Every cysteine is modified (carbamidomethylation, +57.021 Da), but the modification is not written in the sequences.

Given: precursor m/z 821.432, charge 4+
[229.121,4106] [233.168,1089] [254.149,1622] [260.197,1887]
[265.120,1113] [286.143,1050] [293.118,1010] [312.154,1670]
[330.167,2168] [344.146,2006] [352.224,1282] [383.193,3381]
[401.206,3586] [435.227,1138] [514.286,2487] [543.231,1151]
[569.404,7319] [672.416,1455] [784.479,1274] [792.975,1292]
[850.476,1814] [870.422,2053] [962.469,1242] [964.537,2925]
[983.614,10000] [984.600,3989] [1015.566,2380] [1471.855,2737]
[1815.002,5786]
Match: DLTALYEDYGITLDDLEASLM[Oxidation]NLKPVLLK
Confidence: 90%
Mods: oxidation on M21; Calculated mass: 3281.6993 Da; Explained intensity: 61%; Cleavages seen: 12 of 28; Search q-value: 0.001; Protein: Apolipoprotein Bb, tandem duplicate 1 isoform X1 (apobb.1, A0A8M2B7H0); Location: 1996-2024; Organism: Danio rerio; Observed mass: 3281.699 Da; Order taken from the database: D1-L2, Y6-T12, E17-L23, P25-L27, L28-K29
Fragment assignments: 229.121 [b2] | 233.168 [y6+++] | 260.197 [y2] | 312.154 [b3-H2O] | 330.167 [b3] | 344.146 [internal LDD] | 383.193 [b4-H2O] | 401.206 [b4] | 435.227 [internal YGIT] | 514.286 [b5] | 569.404 [y5] | 792.975 [y14++] | 850.476 [y15++] | 964.537 [y17++] | 1471.855 [y13] | 1815.002 [y16]

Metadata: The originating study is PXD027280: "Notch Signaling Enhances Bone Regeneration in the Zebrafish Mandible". In terms of species, the sample is from Danio rerio. Proteins were cut into peptides with trypsin. Instrument used: Q Exactive HF. Multiply charged fragments may be listed at their singly charged m/z, since the data were charge-deconvoluted.